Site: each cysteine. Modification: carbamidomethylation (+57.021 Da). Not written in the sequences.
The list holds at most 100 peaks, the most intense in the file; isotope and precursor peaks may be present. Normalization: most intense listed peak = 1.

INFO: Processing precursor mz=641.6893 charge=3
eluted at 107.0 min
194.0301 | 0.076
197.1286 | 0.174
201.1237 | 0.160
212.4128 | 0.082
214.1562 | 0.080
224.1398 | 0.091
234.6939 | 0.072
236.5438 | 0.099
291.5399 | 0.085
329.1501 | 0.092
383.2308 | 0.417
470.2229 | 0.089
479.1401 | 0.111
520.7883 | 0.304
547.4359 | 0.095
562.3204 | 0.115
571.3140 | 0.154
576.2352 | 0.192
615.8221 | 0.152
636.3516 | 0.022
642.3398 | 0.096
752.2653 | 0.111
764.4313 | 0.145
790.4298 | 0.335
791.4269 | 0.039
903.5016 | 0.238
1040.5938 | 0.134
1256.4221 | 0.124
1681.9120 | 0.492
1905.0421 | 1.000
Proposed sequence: QLAEQVLTHLDLSGIASK [probable, 90%]
Formula: C84H143N23O28
Theoretical neutral mass: 1922.0473 Da
Error: -0.6 ppm
Cleavages seen: 5 of 17
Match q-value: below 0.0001
Precursor neutral mass: 1922.046 Da
Ions assigned:
| m/z | ion |
|---|---|
| 201.12 | y4-17^2 |
| 214.16 | a2 |
| 224.14 | b2-18 |
| 520.79 | y10^2 |
| 562.32 | y6 |
| 571.31 | y11^2 |
| 615.82 | b11-18^2 |
| 764.43 | b7-18 |
| 790.43 | y8 |
| 791.43 | y8 isotope |
| 1681.91 | y16 |

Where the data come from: The sample material stems from Salmonella enterica subsp. enterica serovar Typhimurium str. 14028S. The study examines how Salmonella Typhimurium adapts its proteome to growth outside the host, combining nutrient-rich (LB) or minimal (PCN) medium with growth temperatures from 8 °C to 37 °C. Whole-cell lysates of wild-type cultures at late-log phase were analysed by label-free quantification, with three biological replicates per condition. Each lower temperature was compared with 37 °C in the same medium. Conditions of this sample: strain: 14028s (NCTC 12023); genotype: wild type; material: whole cell lysate; treatment: growth temperature 20 °C; medium: LB medium. The proteins were cleaved with trypsin. Acquisition instrument: Q Exactive.